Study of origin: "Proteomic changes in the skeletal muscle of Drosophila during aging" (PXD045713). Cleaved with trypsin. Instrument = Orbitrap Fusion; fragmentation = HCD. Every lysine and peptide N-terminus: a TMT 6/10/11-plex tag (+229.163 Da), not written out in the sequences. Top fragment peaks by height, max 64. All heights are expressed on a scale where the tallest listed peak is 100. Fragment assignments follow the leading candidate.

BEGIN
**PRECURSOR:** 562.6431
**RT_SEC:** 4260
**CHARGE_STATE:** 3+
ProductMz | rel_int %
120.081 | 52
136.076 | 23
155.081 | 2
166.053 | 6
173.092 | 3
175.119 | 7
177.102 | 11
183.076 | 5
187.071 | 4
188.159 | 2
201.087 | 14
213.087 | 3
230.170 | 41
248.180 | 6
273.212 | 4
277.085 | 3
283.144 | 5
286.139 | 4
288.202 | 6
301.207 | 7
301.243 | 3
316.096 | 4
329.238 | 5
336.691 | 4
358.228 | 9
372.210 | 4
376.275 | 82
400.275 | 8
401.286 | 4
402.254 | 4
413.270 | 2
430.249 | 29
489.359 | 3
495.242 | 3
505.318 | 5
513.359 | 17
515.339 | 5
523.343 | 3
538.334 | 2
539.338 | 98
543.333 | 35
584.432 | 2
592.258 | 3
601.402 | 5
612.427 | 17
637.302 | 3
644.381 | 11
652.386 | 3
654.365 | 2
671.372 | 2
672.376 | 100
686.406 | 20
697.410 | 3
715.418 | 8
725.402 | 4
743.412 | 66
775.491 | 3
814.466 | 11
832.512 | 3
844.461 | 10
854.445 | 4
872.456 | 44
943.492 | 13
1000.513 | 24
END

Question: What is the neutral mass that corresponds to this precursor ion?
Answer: Result 1684.907 Da; calc: (m/z − 1.00728) × 3.

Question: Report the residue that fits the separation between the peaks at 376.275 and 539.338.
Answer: The spacing comes out at 163.063. That corresponds to tyrosine (Y), residue mass 163.063.

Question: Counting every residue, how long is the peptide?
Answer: The peptide is 11 residues long.

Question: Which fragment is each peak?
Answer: 376.275: y_1, 539.338: y_2, 686.406: y_3, 814.466: y_5, 301.207: b_1, 430.249: b_2, 543.333: b_3, 672.376: b_4, 743.412: b_5, 872.456: b_6, 943.492: b_7, 1000.513: b_8, 654.365: b_4-18, 725.402: b_5-18, 854.445: b_6-18, 273.212: a_1, 402.254: a_2, 515.339: a_3, 644.381: a_4, 715.418: a_5, 844.461: a_6, 173.092: int. EA-28, 183.076: int. EA-18, 201.087: int. EA, 120.081: F immonium, 136.076: Y immonium, 230.170: cleaved tag

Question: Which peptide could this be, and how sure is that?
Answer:
1. AELEAEAGFYK (99%)

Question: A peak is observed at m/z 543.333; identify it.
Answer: m/z 543.333, ion b_3, the first 3 residues (AEL), charge 1+.

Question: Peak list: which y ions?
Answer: y1, y2, y3 and y5.

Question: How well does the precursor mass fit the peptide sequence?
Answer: We calculate m/z 562.6432, so the error is -0.2 ppm.

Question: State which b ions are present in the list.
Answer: b1, b2, b3, b4, b5, b6, b7 and b8.